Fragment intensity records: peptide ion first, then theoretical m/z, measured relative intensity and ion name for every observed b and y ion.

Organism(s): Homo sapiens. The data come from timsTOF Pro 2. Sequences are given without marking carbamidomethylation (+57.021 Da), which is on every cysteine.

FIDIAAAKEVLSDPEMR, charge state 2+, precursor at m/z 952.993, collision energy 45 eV
261.160 : 29.8 b2+
306.159 : 96.8 y2+
376.187 : 36.3 b3+
435.202 : 64.5 y3+
489.271 : 8.1 b4+
532.255 : 100.0 y4+
560.308 : 29.0 b5+
631.345 : 8.9 b6+
647.282 : 37.1 y5+
702.382 : 18.5 b7+
734.314 : 20.2 y6+
830.477 : 18.5 b8+
847.398 : 20.2 y7+
946.466 : 31.4 y8+
959.520 : 8.9 b9+
1058.588 : 35.5 b10+
1075.509 : 19.4 y9+
1171.672 : 8.9 b11+
1203.604 : 27.4 y10+
1258.704 : 25.8 b12+
1274.641 : 48.4 y11+
1345.678 : 42.7 y12+
1373.731 : 35.5 b13+
1416.715 : 21.0 y13+

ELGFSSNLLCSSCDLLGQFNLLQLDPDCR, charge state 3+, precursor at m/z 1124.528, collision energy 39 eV
335.150 : 15.1 y2+
447.224 : 50.0 b4+
547.229 : 100.0 y4+
662.256 : 68.2 y5+
695.843 : 78.8 y11++
775.340 : 57.6 y6+
788.383 : 36.4 y13++
903.399 : 63.6 y7+
961.499 : 53.0 b9+
1016.483 : 68.2 y8+
1121.530 : 37.9 b10+
1208.562 : 16.7 b11+
1262.585 : 39.4 y21++
1390.678 : 39.4 y11+
1463.181 : 34.8 y25++

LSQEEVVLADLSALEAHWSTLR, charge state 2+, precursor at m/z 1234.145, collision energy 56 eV
389.251 : 47.9 y3+
476.283 : 14.1 y4+
587.267 : 54.9 b5+
662.362 : 64.8 y5+
686.336 : 31.0 b6+
785.404 : 47.9 b7+
799.421 : 40.8 y6+
870.458 : 14.1 y7+
898.488 : 16.9 b8+
969.525 : 100.0 b9+
999.501 : 28.2 y8+
1084.552 : 19.7 b10+
1112.585 : 32.4 y9+
1183.622 : 42.3 y10+
1197.636 : 14.1 b11+
1270.654 : 18.3 y11+
1284.668 : 60.5 b12+
1383.738 : 21.1 y12+
1498.765 : 49.3 y13+
1569.802 : 32.4 y14+
1682.886 : 56.3 y15+

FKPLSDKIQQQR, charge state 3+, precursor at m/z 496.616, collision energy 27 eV
303.178 : 14.9 y2+
400.741 : 30.9 y6++
431.236 : 21.4 y3+
458.254 : 8.0 y7++
501.770 : 31.3 y8++
558.312 : 25.2 y9++
559.295 : 34.7 y4+
606.838 : 100.0 y10++
672.379 : 21.8 y5+
800.474 : 20.2 y6+
915.501 : 9.5 y7+
1002.533 : 19.5 y8+
1115.617 : 10.7 y9+

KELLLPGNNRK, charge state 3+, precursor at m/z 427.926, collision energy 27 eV
258.145 : 44.9 b2+
343.191 : 67.9 y6++
371.229 : 39.5 b3+
417.257 : 21.1 y3+
433.261 : 10.1 b8++
484.313 : 33.0 b4+
531.300 : 11.0 y4+
588.321 : 55.0 y5+
597.397 : 70.7 b5+
685.374 : 100.0 y6+
798.458 : 22.0 y7+

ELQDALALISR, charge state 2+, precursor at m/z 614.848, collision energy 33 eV
375.235 : 18.3 y3+
486.219 : 16.7 b4+
488.319 : 93.3 y4+
557.257 : 18.3 b5+
559.356 : 100.0 y5+
670.341 : 20.0 b6+
672.440 : 70.0 y6+
741.378 : 55.0 b7+
743.477 : 78.3 y7+
858.504 : 80.0 y8+
986.563 : 75.0 y9+

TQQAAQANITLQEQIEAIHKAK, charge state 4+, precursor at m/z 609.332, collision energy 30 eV
346.245 : 65.2 y3+
358.172 : 98.5 b3+
429.209 : 37.9 b4+
483.304 : 57.6 y4+
500.246 : 19.7 b5+
628.305 : 16.7 b6+
647.859 : 50.0 y11++
667.425 : 15.2 y6+
699.342 : 45.5 b7+
704.401 : 63.6 y12++
754.925 : 30.3 y13++
796.468 : 36.4 y7+
813.385 : 50.0 b8+
909.552 : 80.3 y8+
1003.555 : 100.0 y18++
1037.610 : 16.7 y9+
1294.711 : 15.2 y11+

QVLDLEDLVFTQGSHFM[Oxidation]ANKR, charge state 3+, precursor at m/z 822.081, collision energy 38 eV
341.218 : 21.1 b3+
417.257 : 17.5 y3+
596.288 : 64.9 y10++
635.329 : 61.4 y5+
646.812 : 64.9 y11++
698.372 : 47.4 b6+
769.880 : 40.4 y13++
919.457 : 100.0 y7+
948.457 : 96.5 y16++
1004.999 : 47.4 y17++
1062.513 : 17.5 y18++
1119.055 : 91.2 y19++

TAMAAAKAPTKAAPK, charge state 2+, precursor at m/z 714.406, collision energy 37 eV
244.166 : 64.3 y2+
304.133 : 67.9 b3+
315.203 : 64.3 y3+
375.170 : 39.3 b4+
386.240 : 11.9 y4+
446.207 : 57.1 b5+
514.335 : 29.8 y5+
517.244 : 42.8 b6+
645.339 : 29.8 b7+
712.435 : 44.0 y7+
716.376 : 100.0 b8+
783.472 : 33.3 y8+
911.567 : 50.0 y9+
982.604 : 73.8 y10+
1042.571 : 52.4 b11+
1053.641 : 44.0 y11+
1124.679 : 54.8 y12+
1184.646 : 56.0 b13+

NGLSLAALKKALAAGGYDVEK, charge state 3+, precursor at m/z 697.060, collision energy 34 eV
276.155 : 94.3 y2+
327.161 : 60.0 y5++
485.272 : 14.3 b5+
490.251 : 41.4 y4+
556.309 : 41.4 b6+
653.314 : 31.4 y5+
675.375 : 14.3 y13++
690.422 : 30.0 b15++
710.336 : 97.1 y6+
767.357 : 30.0 y7+
767.435 : 40.0 y15++
802.954 : 28.6 y16++
838.394 : 45.7 y8+
859.496 : 85.7 y17++
903.012 : 100.0 y18++
909.431 : 48.6 y9+
1022.515 : 15.7 y10+
1093.552 : 15.7 y11+
1221.647 : 40.0 y12+
1462.826 : 14.3 y14+

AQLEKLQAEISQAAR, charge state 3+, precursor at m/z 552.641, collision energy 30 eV
317.193 : 16.2 y3+
532.284 : 96.2 y5+
645.368 : 62.5 y6+
728.910 : 100.0 y13++
774.410 : 13.7 y7+
845.448 : 30.0 y8+

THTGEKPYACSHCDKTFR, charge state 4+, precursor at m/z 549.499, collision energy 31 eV
239.114 : 35.1 b2+
276.169 : 52.7 y4++
322.187 : 72.9 y2+
376.190 : 67.6 b7++
397.183 : 83.8 b4+
423.235 : 54.1 y3+
482.227 : 13.5 y7++
493.241 : 58.1 b9++
526.226 : 79.7 b5+
551.330 : 71.6 y4+
641.277 : 66.2 y10++
722.808 : 100.0 y11++
771.335 : 55.4 y12++
826.388 : 13.5 y6+
963.447 : 13.5 y7+
1050.479 : 13.5 y8+
1210.509 : 50.0 y9+
1281.546 : 13.5 y10+
1369.595 : 75.7 b12+